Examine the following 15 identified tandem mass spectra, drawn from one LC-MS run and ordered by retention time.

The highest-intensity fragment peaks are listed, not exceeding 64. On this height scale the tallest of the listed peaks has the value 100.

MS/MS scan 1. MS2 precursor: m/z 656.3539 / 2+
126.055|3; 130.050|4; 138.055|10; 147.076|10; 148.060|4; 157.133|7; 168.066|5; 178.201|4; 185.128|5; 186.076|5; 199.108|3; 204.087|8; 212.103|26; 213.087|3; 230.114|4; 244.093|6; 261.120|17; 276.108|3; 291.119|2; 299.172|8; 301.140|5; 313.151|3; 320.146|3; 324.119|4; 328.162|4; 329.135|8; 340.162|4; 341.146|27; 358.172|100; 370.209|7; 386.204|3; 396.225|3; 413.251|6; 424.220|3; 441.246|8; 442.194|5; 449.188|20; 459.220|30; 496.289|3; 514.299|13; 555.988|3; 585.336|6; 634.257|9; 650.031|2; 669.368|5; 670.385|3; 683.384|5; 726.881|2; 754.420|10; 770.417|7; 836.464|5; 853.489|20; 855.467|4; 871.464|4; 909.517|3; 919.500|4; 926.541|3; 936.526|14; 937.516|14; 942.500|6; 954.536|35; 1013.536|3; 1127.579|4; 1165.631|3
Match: ALNAAKNAVTPNQ (0.99)
Backbone bonds with an ion: 10 of 12; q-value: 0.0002
Fragment assignments: 147.076 -> y1, 261.120 -> y2, 358.172 -> y3, 459.220 -> y4, 871.464 -> y8, 942.500 -> y9, 1013.536 -> y10, 1127.579 -> y11, 185.128 -> b2, 299.172 -> b3, 370.209 -> b4, 441.246 -> b5, 683.384 -> b7, 754.420 -> b8, 853.489 -> b9, 954.536 -> b10, 1165.631 -> b12, 130.050 -> y1-NH3, 244.093 -> y2-NH3, 340.162 -> y3-H2O, 341.146 -> y3-NH3, 442.194 -> y4-NH3, 424.220 -> b5-NH3, 836.464 -> b9-NH3, 936.526 -> b10-H2O, 937.516 -> b10-NH3, 157.133 -> a2, 413.251 -> a5, 926.541 -> a10, 199.108 -> int. TP, 212.103 -> int. PN, 313.151 -> int. TPN, 386.204 -> int. NAVT

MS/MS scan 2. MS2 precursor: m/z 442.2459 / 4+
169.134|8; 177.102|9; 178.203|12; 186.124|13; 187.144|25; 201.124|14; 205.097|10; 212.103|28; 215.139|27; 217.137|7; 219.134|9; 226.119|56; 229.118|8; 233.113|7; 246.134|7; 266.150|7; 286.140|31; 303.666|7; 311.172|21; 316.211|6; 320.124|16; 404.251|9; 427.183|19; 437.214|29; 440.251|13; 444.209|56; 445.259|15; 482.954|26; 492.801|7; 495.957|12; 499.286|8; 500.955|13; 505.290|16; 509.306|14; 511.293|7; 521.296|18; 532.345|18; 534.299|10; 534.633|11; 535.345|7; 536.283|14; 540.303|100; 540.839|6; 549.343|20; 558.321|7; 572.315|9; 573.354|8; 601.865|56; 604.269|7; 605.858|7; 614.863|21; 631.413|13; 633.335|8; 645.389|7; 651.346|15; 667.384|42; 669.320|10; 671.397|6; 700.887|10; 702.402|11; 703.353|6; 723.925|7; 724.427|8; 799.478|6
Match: FGDLMGKGNSKVKGKIS (0.99)
Backbone bonds with an ion: 11 of 16; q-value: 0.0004
Fragment assignments: 219.134 -> y2, 404.251 -> y4, 532.345 -> y5, 631.413 -> y6, 316.211 -> y6++, 509.306 -> y10++, 573.354 -> y11++, 601.865 -> y12++, 667.384 -> y13++, 445.259 -> y13+++, 723.925 -> y14++, 482.954 -> y14+++, 521.296 -> y15+++, 540.303 -> y16+++, 205.097 -> b2, 320.124 -> b3, 201.124 -> y2-H2O, 177.102 -> a2, 286.140 -> int. GDL, 724.427 -> y14++ 13C

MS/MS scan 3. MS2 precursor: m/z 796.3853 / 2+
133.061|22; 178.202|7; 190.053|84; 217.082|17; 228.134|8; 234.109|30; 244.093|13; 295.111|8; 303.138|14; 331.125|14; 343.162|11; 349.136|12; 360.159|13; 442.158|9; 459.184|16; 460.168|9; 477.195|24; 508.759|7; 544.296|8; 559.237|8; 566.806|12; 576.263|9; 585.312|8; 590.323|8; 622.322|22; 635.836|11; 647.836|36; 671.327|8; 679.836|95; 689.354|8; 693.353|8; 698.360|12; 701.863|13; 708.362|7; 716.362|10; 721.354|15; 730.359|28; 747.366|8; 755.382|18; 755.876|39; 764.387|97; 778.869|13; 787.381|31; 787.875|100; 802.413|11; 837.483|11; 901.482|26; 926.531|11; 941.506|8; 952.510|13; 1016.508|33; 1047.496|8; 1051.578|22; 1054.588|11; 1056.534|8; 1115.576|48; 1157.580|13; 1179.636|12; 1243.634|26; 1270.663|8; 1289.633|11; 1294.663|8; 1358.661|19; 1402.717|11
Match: [Acetyl]-M[Oxidation]LGGKKEVDVQDTN (0.99)
Backbone bonds with an ion: 11 of 13; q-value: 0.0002
Fragment assignments: 133.061 -> y1, 234.109 -> y2, 349.136 -> y3, 477.195 -> y4, 576.263 -> y5, 1047.496 -> y9, 1289.633 -> y12, 1402.717 -> y13, 701.863 -> y13++, 190.053 -> b1, 303.138 -> b2, 360.159 -> b3, 802.413 -> b7, 901.482 -> b8, 1016.508 -> b9, 508.759 -> b9++, 1115.576 -> b10, 1243.634 -> b11, 622.322 -> b11++, 1358.661 -> b12, 679.836 -> b12++, 730.359 -> b13++, 217.082 -> y2-NH3, 331.125 -> y3-H2O, 459.184 -> y4-H2O, 460.168 -> y4-NH3, 559.237 -> y5-NH3, 1157.580 -> y10-H2O, 693.353 -> y13-NH3++, 837.483 -> b8-CH4SO, 952.510 -> b9-CH4SO, 1051.578 -> b10-CH4SO, 1179.636 -> b11-CH4SO, 1294.663 -> b12-CH4SO, 671.327 -> b12-NH3++, 721.354 -> b13-H2O++, 764.387 -> parent-CH4SO++, 787.381 -> parent-H2O++, 787.875 -> parent-NH3++, 228.134 -> int. VQ, 244.093 -> int. QD, 343.162 -> int. DVQ

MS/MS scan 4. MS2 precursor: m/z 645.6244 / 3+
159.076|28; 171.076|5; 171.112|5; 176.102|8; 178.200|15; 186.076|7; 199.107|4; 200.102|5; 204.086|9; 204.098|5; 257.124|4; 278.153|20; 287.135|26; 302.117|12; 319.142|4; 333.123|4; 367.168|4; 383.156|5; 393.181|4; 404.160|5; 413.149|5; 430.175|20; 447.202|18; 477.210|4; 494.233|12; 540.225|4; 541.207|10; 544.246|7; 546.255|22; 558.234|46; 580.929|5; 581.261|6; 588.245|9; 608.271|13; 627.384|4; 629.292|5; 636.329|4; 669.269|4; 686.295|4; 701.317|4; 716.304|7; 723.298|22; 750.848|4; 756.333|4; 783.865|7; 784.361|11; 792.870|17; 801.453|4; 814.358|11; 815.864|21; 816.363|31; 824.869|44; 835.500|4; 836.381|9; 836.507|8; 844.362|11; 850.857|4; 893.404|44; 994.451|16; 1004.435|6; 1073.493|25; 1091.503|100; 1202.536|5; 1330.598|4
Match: SAQPGM[Oxidation]QQPTGLDNTDMK (0.90); alternatively SAQP[Oxidation]GMQQPTGLDNTDMK (0.05)
Backbone bonds with an ion: 13 of 17; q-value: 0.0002
Fragment assignments for the first candidate: 278.153 -> y2, 393.181 -> y3, 494.233 -> y4, 608.271 -> y5, 723.298 -> y6, 836.381 -> y7, 893.404 -> y8, 447.202 -> y8++, 994.451 -> y9, 1091.503 -> y10, 546.255 -> y10++, 824.869 -> y15++, 159.076 -> b2, 287.135 -> b3, 588.245 -> b6, 716.304 -> b7, 844.362 -> b8, 1073.493 -> y10-H2O, 1202.536 -> y11-NH3, 1330.598 -> y12-NH3, 792.870 -> y15-CH4SO++, 815.864 -> y15-H2O++, 816.363 -> y15-NH3++, 171.112 -> int. GL, 199.107 -> int. PT, 200.102 -> int. AQ, 257.124 -> int. QQ, 302.117 -> int. PGM[Oxidation], 333.123 -> int. GM[Oxidation]Q, 404.160 -> int. M[Oxidation]QQ, 430.175 -> int. QPGM[Oxidation], 558.234 -> int. PGM[Oxidation]QQ

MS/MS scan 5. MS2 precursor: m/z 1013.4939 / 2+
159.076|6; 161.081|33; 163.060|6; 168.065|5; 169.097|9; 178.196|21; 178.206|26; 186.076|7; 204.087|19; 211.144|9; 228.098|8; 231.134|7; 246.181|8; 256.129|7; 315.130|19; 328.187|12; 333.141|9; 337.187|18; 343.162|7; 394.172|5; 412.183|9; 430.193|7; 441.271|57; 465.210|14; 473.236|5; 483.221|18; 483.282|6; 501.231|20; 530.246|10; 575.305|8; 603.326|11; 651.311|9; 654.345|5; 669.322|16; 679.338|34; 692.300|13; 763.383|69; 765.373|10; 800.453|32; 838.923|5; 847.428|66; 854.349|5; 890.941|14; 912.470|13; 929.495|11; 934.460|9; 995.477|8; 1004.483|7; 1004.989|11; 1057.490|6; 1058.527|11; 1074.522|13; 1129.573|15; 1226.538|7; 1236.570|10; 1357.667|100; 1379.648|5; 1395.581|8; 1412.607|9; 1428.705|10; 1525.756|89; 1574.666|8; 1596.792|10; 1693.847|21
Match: SASSPAPAPMAEEPKAEEVK (0.99)
Backbone bonds with an ion: 13 of 19; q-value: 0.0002
Fragment assignments: 246.181 -> y2, 575.305 -> y5, 800.453 -> y7, 929.495 -> y8, 1058.527 -> y9, 1129.573 -> y10, 1357.667 -> y12, 679.338 -> y12++, 1428.705 -> y13, 1525.756 -> y14, 763.383 -> y14++, 1596.792 -> y15, 1693.847 -> y16, 847.428 -> y16++, 890.941 -> y17++, 934.460 -> y18++, 159.076 -> b2, 333.141 -> b4, 430.193 -> b5, 501.231 -> b6, 669.322 -> b8, 1226.538 -> b13, 912.470 -> y8-NH3, 228.098 -> b3-H2O, 315.130 -> b4-H2O, 412.183 -> b5-H2O, 483.221 -> b6-H2O, 651.311 -> b8-H2O, 473.236 -> a6, 1004.483 -> parent-H2O++, 1004.989 -> parent-NH3++, 169.097 -> int. PA, 256.129 -> int. SPA, 337.187 -> int. PAPA, 343.162 -> int. ASSP, 654.345 -> int. PKAEEV

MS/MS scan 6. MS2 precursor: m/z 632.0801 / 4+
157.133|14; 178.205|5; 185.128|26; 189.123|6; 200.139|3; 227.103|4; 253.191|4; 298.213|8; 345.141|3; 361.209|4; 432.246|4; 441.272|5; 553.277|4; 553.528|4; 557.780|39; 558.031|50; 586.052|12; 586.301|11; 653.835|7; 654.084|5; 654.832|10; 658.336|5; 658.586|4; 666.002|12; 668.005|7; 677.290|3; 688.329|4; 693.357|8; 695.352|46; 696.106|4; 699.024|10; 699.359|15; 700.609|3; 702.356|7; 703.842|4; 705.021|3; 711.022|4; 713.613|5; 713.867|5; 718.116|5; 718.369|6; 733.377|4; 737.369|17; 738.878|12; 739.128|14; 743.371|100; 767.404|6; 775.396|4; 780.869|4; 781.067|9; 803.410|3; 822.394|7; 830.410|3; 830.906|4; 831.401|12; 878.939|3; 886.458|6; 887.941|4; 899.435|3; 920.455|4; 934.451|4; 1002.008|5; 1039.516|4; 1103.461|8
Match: ALIPETEHTPKPATGEGQVHAKVD (0.90)
Backbone bonds with an ion: 10 of 23; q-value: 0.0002
Fragment assignments: 361.209 -> y3, 432.246 -> y4, 1039.516 -> y10, 654.832 -> y13++, 767.404 -> y15++, 886.458 -> y17++, 668.005 -> y19+++, 711.022 -> y20+++, 743.371 -> y21+++, 557.780 -> y21++++, 781.067 -> y22+++, 586.052 -> y22++++, 185.128 -> b2, 298.213 -> b3, 157.133 -> a2, 345.141 -> int. TGEG, 558.031 -> y21++++ 13C, 586.301 -> y22++++ 13C

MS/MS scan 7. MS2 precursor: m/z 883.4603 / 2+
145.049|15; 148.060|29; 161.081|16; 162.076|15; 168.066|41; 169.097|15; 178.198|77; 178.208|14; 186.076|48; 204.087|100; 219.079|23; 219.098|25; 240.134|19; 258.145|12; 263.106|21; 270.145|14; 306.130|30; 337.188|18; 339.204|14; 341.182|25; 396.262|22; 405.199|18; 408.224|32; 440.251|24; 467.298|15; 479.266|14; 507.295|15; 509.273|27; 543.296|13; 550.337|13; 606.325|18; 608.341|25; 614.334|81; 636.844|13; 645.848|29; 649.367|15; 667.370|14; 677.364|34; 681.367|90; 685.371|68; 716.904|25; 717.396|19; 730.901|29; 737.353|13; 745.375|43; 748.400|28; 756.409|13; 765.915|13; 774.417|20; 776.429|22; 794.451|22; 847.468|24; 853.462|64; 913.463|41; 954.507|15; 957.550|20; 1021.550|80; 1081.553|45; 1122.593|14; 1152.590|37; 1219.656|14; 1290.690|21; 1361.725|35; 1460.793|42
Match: AM[Oxidation]KPAVAPAPAPTAAVSAE (0.99)
Backbone bonds with an ion: 11 of 18; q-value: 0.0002
Fragment assignments: 148.060 -> y1, 219.098 -> y2, 306.130 -> y3, 405.199 -> y4, 745.375 -> y8, 913.463 -> y10, 1081.553 -> y12, 1152.590 -> y13, 219.079 -> b2, 614.334 -> b6, 685.371 -> b7, 853.462 -> b9, 1021.550 -> b11, 1219.656 -> b13, 1290.690 -> b14, 645.848 -> b14++, 1361.725 -> b15, 681.367 -> b15++, 1460.793 -> b16, 730.901 -> b16++, 774.417 -> b17++, 550.337 -> b6-CH4SO, 957.550 -> b11-CH4SO, 636.844 -> b14-H2O++, 169.097 -> int. PA, 240.134 -> int. APA, 258.145 -> int. AVS, 270.145 -> int. APT, 337.188 -> int. APAP, 339.204 -> int. PAVA, 341.182 -> int. APTA, 396.262 -> int. KPAV, 440.251 -> int. PTAAV, 507.295 -> int. PAVAPA, 509.273 -> int. PAPTAA

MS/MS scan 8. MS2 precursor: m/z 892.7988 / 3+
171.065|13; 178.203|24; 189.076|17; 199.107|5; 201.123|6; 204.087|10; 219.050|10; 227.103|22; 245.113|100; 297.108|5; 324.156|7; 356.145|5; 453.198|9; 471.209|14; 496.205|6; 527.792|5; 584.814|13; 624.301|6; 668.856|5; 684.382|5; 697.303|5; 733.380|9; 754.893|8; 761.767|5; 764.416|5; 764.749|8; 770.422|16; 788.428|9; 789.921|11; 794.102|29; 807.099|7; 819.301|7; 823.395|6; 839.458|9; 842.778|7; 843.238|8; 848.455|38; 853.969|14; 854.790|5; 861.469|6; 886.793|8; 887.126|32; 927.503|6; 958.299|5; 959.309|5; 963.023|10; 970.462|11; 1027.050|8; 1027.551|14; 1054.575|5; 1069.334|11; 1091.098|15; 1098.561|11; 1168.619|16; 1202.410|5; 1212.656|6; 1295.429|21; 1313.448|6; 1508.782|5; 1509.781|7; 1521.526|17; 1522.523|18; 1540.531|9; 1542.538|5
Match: VNNRSIGKNANPAELKFAQKQAYD (0.99)
Backbone bonds with an ion: 12 of 23; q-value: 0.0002
Fragment assignments: 297.108 -> y2, 496.205 -> y4, 624.301 -> y5, 823.395 -> y7, 970.462 -> y8, 1098.561 -> y9, 1508.782 -> y13, 754.893 -> y13++, 684.382 -> b6, 1054.575 -> b10, 527.792 -> b10++, 1168.619 -> b11, 584.814 -> b11++, 668.856 -> b13++, 733.380 -> b14++, 789.921 -> b15++, 853.969 -> b16++, 927.503 -> b17++, 963.023 -> b18++, 1027.050 -> b19++, 1091.098 -> b20++, 886.793 -> parent-H2O+++, 887.126 -> parent-NH3+++, 1027.551 -> b19++ 13C, 1509.781 -> y13 13C

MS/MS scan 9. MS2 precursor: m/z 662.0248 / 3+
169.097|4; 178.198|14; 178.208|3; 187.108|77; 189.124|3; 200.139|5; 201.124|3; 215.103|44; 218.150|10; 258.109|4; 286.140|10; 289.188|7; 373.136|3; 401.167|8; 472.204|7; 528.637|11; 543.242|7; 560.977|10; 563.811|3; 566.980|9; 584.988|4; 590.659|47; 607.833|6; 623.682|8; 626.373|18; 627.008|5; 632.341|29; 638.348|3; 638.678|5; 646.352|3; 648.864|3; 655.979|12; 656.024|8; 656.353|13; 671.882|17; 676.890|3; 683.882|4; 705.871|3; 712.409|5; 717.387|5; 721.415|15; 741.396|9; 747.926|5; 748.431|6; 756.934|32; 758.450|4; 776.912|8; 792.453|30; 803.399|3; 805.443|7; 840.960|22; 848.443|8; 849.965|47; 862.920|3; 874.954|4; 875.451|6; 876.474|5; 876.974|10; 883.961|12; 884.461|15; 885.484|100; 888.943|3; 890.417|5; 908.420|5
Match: DVADAAVKNARDNLNKAKA (0.99)
Backbone bonds with an ion: 11 of 18; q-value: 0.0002
Fragment assignments: 218.150 -> y2, 289.188 -> y3, 758.450 -> y7, 607.833 -> y11++, 671.882 -> y12++, 721.415 -> y13++, 756.934 -> y14++, 792.453 -> y15++, 849.965 -> y16++, 566.980 -> y16+++, 885.484 -> y17++, 590.659 -> y17+++, 623.682 -> y18+++, 215.103 -> b2, 286.140 -> b3, 401.167 -> b4, 472.204 -> b5, 543.242 -> b6, 848.443 -> b16++, 883.961 -> b17++, 200.139 -> y2-H2O, 201.124 -> y2-NH3, 712.409 -> y13-H2O++, 747.926 -> y14-H2O++, 840.960 -> y16-H2O++, 876.474 -> y17-H2O++, 876.974 -> y17-NH3++, 874.954 -> b17-H2O++, 875.451 -> b17-NH3++, 187.108 -> a2, 656.024 -> parent-H2O+++, 656.353 -> parent-NH3+++, 258.109 -> int. ADA, 748.431 -> y14-H2O++ 13C, 884.461 -> b17++ 13C

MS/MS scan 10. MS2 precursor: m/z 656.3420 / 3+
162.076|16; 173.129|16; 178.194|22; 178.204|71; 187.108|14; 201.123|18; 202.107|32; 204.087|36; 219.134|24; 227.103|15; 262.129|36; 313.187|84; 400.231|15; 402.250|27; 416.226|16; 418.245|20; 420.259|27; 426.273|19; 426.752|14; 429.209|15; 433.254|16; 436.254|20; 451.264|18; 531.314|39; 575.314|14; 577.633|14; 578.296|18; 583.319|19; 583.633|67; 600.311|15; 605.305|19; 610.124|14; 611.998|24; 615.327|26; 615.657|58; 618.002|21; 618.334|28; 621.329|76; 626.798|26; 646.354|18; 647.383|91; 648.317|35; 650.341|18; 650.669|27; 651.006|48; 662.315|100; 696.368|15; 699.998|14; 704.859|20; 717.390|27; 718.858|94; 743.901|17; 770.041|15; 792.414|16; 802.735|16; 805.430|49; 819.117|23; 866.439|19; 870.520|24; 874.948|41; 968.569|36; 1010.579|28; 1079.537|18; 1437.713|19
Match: DNKADMARAAAHAIPSKIS (0.90)
Backbone bonds with an ion: 8 of 18; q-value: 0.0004
Fragment assignments: 219.134 -> y2, 531.314 -> y5, 426.752 -> y8++, 805.430 -> y16++, 618.002 -> y18+++, 429.209 -> b4, 626.798 -> b12++, 662.315 -> b13++, 718.858 -> b14++, 874.948 -> b17++, 201.123 -> y2-H2O, 866.439 -> b17-NH3++, 650.341 -> parent-H2O+++, 650.669 -> parent-NH3+++, 313.187 -> int. PSK, 426.273 -> int. IPSK, 618.334 -> y18+++ 13C, 651.006 -> parent-NH3+++ 13C

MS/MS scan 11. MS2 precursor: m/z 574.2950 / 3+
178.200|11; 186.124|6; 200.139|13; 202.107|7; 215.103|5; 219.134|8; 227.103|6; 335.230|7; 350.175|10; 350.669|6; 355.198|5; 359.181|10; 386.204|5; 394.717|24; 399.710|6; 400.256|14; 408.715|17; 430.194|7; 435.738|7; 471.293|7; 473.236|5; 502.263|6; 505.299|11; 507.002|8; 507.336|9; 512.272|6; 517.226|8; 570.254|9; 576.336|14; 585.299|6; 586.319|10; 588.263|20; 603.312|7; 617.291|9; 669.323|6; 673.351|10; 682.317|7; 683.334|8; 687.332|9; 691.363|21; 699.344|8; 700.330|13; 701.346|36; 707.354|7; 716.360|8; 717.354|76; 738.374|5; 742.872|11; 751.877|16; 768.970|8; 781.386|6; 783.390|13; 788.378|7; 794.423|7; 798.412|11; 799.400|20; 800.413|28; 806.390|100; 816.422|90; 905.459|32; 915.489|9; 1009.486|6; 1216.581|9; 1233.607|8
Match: AKSNTTNVVDDAKSALS (0.99)
Backbone bonds with an ion: 11 of 16; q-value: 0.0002
Fragment assignments: 219.134 -> y2, 505.299 -> y5, 576.336 -> y6, 691.363 -> y7, 806.390 -> y8, 905.459 -> y9, 200.139 -> b2, 502.263 -> b5, 603.312 -> b6, 717.354 -> b7, 359.181 -> b7++, 816.422 -> b8, 408.715 -> b8++, 915.489 -> b9, 1216.581 -> b12, 716.360 -> b14++, 751.877 -> b15++, 673.351 -> y7-H2O, 788.378 -> y8-H2O, 585.299 -> b6-H2O, 699.344 -> b7-H2O, 700.330 -> b7-NH3, 350.175 -> b7-H2O++, 350.669 -> b7-NH3++, 798.412 -> b8-H2O, 799.400 -> b8-NH3, 399.710 -> b8-H2O++, 707.354 -> b14-H2O++, 742.872 -> b15-H2O++, 215.103 -> int. VD, 400.256 -> int. KSAL, 430.194 -> int. DDAK

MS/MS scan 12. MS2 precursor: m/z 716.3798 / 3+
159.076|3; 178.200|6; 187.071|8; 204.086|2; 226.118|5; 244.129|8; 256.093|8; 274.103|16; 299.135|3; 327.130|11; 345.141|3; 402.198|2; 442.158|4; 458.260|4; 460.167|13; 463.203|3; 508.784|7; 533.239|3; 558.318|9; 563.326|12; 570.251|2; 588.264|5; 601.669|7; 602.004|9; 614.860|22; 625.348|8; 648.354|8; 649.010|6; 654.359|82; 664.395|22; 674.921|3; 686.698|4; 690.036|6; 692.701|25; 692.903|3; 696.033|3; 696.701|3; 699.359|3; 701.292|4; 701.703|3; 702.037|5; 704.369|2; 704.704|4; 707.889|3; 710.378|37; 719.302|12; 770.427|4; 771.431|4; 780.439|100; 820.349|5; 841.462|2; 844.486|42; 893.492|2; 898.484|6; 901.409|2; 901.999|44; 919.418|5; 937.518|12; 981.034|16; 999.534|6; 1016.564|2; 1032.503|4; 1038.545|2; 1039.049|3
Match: ADSADKMTVLVTGAGGRTGRLA (0.99)
Backbone bonds with an ion: 12 of 21; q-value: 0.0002
Fragment assignments: 458.260 -> y10++, 1016.564 -> y11, 508.784 -> y11++, 558.318 -> y12++, 614.860 -> y13++, 664.395 -> y14++, 780.439 -> y16++, 844.486 -> y17++, 901.999 -> y18++, 937.518 -> y19++, 625.348 -> y19+++, 981.034 -> y20++, 654.359 -> y20+++, 1038.545 -> y21++, 692.701 -> y21+++, 187.071 -> b2, 274.103 -> b3, 345.141 -> b4, 460.167 -> b5, 588.264 -> b6, 719.302 -> b7, 820.349 -> b8, 919.418 -> b9, 1032.503 -> b10, 770.427 -> y8-NH3, 841.462 -> y9-NH3, 898.484 -> y10-NH3, 999.534 -> y11-NH3, 771.431 -> y16-H2O++, 893.492 -> y18-NH3++, 256.093 -> b3-H2O, 327.130 -> b4-H2O, 442.158 -> b5-H2O, 570.251 -> b6-H2O, 701.292 -> b7-H2O, 901.409 -> b9-H2O, 159.076 -> a2, 710.378 -> parent-H2O+++, 244.129 -> int. DK, 402.198 -> int. SADK, 1039.049 -> y21++ 13C

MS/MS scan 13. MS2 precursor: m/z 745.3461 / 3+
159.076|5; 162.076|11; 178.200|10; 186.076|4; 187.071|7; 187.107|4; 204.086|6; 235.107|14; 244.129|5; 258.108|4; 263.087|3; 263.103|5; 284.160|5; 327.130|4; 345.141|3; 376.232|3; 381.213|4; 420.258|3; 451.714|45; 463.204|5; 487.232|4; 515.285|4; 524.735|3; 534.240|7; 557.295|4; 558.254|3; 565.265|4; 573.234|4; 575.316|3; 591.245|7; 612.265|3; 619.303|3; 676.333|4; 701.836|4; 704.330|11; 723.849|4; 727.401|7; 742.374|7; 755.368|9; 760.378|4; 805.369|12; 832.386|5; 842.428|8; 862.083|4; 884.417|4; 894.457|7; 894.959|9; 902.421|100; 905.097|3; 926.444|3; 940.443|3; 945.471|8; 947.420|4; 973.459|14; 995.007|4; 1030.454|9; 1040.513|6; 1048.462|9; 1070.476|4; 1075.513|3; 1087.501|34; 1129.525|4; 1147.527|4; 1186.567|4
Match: GEASM[Oxidation]VIQDTVNAPGERISDE (0.99)
Backbone bonds with an ion: 15 of 20; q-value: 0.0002
Fragment assignments: 263.087 -> y2, 463.204 -> y4, 619.303 -> y5, 805.369 -> y7, 902.421 -> y8, 451.714 -> y8++, 973.459 -> y9, 487.232 -> y9++, 1087.501 -> y10, 1186.567 -> y11, 187.071 -> b2, 258.108 -> b3, 345.141 -> b4, 591.245 -> b6, 704.330 -> b7, 832.386 -> b8, 947.420 -> b9, 1048.462 -> b10, 1147.527 -> b11, 884.417 -> y8-H2O, 1070.476 -> y10-NH3, 327.130 -> b4-H2O, 573.234 -> b6-H2O, 1030.454 -> b10-H2O, 1129.525 -> b11-H2O, 159.076 -> a2, 676.333 -> a7

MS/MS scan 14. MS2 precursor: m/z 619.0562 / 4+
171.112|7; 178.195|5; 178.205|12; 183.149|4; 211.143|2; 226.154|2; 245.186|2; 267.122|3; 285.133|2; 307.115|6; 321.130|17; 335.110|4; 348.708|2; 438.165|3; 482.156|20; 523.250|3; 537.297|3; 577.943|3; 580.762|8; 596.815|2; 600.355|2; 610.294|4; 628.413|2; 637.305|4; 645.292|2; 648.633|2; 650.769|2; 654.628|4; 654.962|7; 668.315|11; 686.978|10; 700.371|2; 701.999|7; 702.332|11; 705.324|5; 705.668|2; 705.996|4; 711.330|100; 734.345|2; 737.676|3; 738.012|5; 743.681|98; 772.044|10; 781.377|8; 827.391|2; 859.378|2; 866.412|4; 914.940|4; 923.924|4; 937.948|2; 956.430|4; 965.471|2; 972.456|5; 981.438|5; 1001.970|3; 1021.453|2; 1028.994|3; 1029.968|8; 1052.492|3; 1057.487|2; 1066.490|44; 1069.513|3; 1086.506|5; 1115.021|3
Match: GLDDGTSRKDDIESDRIEEPLL (0.90)
Backbone bonds with an ion: 8 of 21; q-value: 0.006
Fragment assignments: 245.186 -> y2, 171.112 -> b2, 523.250 -> b10++, 580.762 -> b11++, 637.305 -> b12++, 1001.970 -> b18++, 668.315 -> b18+++, 1066.490 -> b19++, 711.330 -> b19+++, 1115.021 -> b20++, 743.681 -> b20+++, 781.377 -> b21+++, 1057.487 -> b19-H2O++, 183.149 -> int. PL-CO, 211.143 -> int. PL

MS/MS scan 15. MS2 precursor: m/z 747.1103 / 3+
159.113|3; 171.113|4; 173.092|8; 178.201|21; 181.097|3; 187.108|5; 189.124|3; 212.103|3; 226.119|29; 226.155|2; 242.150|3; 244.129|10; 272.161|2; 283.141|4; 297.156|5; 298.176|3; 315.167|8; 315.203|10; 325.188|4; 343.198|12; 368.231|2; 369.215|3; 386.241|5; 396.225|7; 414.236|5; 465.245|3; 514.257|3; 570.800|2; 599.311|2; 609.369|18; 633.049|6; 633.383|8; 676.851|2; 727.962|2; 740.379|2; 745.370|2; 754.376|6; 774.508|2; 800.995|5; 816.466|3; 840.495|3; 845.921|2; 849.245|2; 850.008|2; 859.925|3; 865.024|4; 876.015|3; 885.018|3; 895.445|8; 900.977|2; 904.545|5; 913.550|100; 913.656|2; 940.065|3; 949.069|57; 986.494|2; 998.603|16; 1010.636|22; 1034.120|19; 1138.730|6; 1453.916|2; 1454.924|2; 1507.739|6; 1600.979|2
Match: ATAVAPQFTTLKPLGDRILVK (0.90)
Backbone bonds with an ion: 9 of 20; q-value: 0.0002
Fragment assignments: 1010.636 -> y9, 1138.730 -> y10, 1453.916 -> y13, 1600.979 -> y14, 800.995 -> y14++, 865.024 -> y15++, 913.550 -> y16++, 949.069 -> y17++, 998.603 -> y18++, 1034.120 -> y19++, 173.092 -> b2, 244.129 -> b3, 343.198 -> b4, 414.236 -> b5, 904.545 -> y16-H2O++, 940.065 -> y17-H2O++, 226.119 -> b3-H2O, 325.188 -> b4-H2O, 396.225 -> b5-H2O, 315.203 -> a4, 386.241 -> a5, 171.113 -> int. AV, 226.155 -> int. KP, 242.150 -> int. AVA, 272.161 -> int. TAV, 297.156 -> int. APQ, 1454.924 -> y13 13C

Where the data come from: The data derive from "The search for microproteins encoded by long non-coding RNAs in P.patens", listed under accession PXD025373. The origin of the sample is Physcomitrium patens. The sample: material: gametophore; extract: endogenous peptides. The peptides were measured without protease digestion. Mass spectrometer: Q Exactive HF. Fragmentation method: HCD.